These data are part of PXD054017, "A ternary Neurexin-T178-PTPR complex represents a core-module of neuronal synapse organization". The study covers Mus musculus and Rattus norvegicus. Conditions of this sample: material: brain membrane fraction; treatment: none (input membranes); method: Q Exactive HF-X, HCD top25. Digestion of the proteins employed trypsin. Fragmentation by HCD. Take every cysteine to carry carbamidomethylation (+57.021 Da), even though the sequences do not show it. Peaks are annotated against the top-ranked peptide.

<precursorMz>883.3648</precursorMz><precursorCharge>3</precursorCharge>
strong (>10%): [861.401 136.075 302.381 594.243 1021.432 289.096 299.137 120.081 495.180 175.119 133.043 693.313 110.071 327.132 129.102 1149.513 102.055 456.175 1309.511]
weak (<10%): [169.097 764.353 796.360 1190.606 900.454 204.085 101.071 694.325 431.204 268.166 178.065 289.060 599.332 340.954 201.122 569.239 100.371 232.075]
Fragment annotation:
y1+ +R: 175.119
y3+ +CC: 495.180
y4+ +V: 594.243
y5+ +V: 693.313
y6+ +A: 764.353
y7+ +P: 861.401
y7++: 431.204
y8+ +C: 1021.432
y10+ +CQ: 1309.511
b2+ +YY: 327.132
b3+ +E: 456.175
a2+: 299.137
PA internal: 169.097
AC internal: 232.075
PAV internal: 268.166
CQ internal: 289.096
immonium Q: 101.071
immonium E: 102.055
immonium F: 120.081
immonium C(cam): 133.043
immonium Y: 136.075
y5+ isotope: 694.325
Suggested sequence: YYEYEFMELACQCPAVVCCR
Certainty: confident
Modifications: only the fixed ones | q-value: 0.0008 | Neutral mass: 2647.073 Da | Order not shown by the fragments: Y4-A10, C11-Q12